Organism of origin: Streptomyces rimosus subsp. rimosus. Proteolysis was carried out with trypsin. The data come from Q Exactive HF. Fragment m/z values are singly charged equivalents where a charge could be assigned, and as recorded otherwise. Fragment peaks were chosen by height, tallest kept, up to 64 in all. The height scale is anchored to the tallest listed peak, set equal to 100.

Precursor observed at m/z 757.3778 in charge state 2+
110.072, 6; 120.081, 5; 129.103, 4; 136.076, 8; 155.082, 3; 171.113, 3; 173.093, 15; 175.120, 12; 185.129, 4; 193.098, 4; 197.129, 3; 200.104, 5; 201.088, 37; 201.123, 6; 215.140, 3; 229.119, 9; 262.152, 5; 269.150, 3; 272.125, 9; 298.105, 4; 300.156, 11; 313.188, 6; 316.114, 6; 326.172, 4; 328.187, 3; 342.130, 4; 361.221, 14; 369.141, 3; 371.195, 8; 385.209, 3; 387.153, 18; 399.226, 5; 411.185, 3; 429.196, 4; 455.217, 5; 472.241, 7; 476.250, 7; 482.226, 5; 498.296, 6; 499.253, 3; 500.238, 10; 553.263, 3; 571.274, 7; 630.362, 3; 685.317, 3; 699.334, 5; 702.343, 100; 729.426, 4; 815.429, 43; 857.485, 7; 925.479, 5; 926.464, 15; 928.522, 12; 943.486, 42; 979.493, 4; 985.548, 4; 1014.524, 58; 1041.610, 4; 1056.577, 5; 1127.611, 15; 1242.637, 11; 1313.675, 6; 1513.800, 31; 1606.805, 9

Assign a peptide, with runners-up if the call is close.
#1 AEADLAQLPEDVSR 99%

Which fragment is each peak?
{"y1": 175.12, "y2": 262.15, "y3": 361.22, "y4": 476.25, "y6": 702.34, "y7": 815.43, "y8": 943.49, "y9": 1014.52, "y10": 1127.61, "y11": 1242.64, "y12": 1313.68, "b2": 201.09, "b3": 272.13, "b4": 387.15, "b5": 500.24, "b6": 571.27, "b7": 699.33, "y6-NH3": 685.32, "y8-H2O": 925.48, "y8-NH3": 926.46, "y9-NH3^2": 499.25, "b4-H2O": 369.14, "b5-H2O": 482.23, "b6-H2O": 553.26, "a2": 173.09, "a5": 472.24, "int LA": 185.13, "int AQ": 200.10, "int DL-CO": 201.12, "int DL": 229.12, "int EAD-H2O": 298.11, "int ADL": 300.16, "int LAQ": 313.19, "int EAD": 316.11, "int PED": 342.13, "int ADLA": 371.20, "int EADL": 429.20, "int LPED": 455.22}

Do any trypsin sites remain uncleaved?
None were missed.

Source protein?
Precorrin-8X methylmutase (cobH, A0ABY3Z7V0), residues 23 to 36.

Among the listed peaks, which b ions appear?
b2, b3, b4, b5, b6 and b7.